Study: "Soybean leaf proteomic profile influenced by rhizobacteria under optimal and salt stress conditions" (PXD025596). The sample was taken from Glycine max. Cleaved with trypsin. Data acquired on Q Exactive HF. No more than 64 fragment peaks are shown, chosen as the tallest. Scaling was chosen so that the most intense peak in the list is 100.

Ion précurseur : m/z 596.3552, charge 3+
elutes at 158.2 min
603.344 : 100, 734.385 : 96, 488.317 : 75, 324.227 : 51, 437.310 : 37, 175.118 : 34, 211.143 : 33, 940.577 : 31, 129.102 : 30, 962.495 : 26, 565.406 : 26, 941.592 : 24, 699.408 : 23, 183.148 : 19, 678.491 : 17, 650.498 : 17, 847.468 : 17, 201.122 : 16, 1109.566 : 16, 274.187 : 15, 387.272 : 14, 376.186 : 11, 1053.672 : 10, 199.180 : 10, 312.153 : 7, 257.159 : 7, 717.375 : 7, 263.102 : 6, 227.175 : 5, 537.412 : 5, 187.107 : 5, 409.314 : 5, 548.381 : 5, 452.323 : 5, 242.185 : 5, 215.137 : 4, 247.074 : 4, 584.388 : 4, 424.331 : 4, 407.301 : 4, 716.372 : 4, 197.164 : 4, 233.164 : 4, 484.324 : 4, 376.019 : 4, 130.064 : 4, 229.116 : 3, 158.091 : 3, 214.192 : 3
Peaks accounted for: y1 +R = 175.118, y2 +V = 274.187, y3 +L = 387.272, y4 +T = 488.317, y5 +D = 603.344, y6 +M = 734.385, y7 +I = 847.468, y8 +D = 962.495, y9 +F = 1109.566, b2 +KL = 242.185, b4 +PI = 452.323, b5 +L = 565.406, b6 +L = 678.491, b8 +FD = 940.577, b9 +I = 1053.672, y1-17 = 158.091, y2-17 = 257.159, y6-18 = 716.372, b5-17 = 548.381, a2 = 214.192, a4 = 424.331, a5 = 537.412, a6 = 650.498, internal LP-28 = 183.148, internal IL-28 = 199.180, internal DI-28 = 201.122, internal LP = 211.143, internal TL = 215.137, internal IL = 227.175, internal DI = 229.116, internal MD = 247.074, internal FD = 263.102, internal LPI = 324.227, internal LFD = 376.186, internal LPIL = 437.310, internal PILLFD = 699.408
Putative peptide: KLPILLFDIMDTLVR
P(correct): 99%
Close rivals: none in contention
Modifications: none
Calculated monoisotopic mass: 1786.0427 Da
Error: +0.6 ppm
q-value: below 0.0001
Neutral mass: 1786.044 Da
Residues whose order the peaks leave open: K1-L2, P3-I4